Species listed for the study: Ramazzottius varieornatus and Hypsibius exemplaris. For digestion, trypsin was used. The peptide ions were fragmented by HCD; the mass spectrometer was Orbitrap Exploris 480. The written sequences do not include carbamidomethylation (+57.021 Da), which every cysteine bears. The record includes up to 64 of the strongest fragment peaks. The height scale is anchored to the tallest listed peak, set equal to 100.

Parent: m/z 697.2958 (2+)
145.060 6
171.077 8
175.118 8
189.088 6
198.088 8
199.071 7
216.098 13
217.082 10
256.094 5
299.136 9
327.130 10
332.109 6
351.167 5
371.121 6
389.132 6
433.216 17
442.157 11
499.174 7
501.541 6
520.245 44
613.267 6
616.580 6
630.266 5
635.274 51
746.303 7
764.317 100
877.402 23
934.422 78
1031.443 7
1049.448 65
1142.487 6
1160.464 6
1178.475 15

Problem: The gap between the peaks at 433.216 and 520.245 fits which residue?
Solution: The distance between the peaks is 87.029, which fits the residue mass of serine (S), 87.032.

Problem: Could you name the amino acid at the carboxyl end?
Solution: R = arginine.

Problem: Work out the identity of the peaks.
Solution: 175.12 y1; 433.22 y4; 520.25 y5; 635.27 y6; 764.32 y7; 877.40 y8; 934.42 y9; 1049.45 y10; 216.10 b3; 630.27 b7; 746.30 y7-H2O; 1031.44 y10-H2O; 198.09 b3-H2O; 327.13 b4-H2O; 442.16 b5-H2O; 499.17 b6-H2O; 145.06 int. GS; 189.09 int. SE-CO; 199.07 int. SE-H2O; 217.08 int. SE; 332.11 int. SED; 389.13 int. GSED

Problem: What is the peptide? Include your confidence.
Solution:
- AGSEDGLEDSGNSR	0.99